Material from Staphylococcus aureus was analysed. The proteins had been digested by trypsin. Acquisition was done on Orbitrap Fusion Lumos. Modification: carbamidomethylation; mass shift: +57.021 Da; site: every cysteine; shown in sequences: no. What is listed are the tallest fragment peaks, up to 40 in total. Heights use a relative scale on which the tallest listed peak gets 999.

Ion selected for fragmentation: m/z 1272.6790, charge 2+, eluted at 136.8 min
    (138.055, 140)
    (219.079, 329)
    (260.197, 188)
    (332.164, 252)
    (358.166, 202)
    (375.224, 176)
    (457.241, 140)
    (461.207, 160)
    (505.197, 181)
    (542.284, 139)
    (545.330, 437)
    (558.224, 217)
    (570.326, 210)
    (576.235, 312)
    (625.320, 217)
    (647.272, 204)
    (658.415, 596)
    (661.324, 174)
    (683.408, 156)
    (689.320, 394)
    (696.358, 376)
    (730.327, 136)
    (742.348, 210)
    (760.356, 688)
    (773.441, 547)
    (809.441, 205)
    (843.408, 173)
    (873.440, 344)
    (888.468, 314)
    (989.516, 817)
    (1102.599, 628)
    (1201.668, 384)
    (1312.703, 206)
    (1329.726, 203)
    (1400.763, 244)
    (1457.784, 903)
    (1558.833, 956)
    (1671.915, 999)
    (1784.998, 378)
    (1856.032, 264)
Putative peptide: AM[Oxidation]LEDLAILTGAQVITDDLGLDLK (99%)
Monoisotopic mass: 2543.3404 Da
Error: +1.2 ppm
Explained intensity: 89%
Cleavages seen: 20 of 23
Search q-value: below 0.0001
Neutral mass: 2543.343 Da
Fragment annotation: 260.197: y2; 375.224: y3; 545.330: y5; 658.415: y6; 773.441: y7; 888.468: y8; 989.516: y9; 1102.599: y10; 1201.668: y11; 1329.726: y12; 1400.763: y13; 1457.784: y14; 1558.833: y15; 1671.915: y16; 1784.998: y17; 1856.032: y18; 219.079: b2; 332.164: b3; 461.207: b4; 576.235: b5; 689.320: b6; 760.356: b7; 873.440: b8; 1312.703: y12-NH3; 558.224: b5-H2O; 625.320: b6-CH4SO; 696.358: b7-CH4SO; 742.348: b7-H2O; 809.441: b8-CH4SO; 661.324: a6; 505.197: internal-M[Oxidation]LED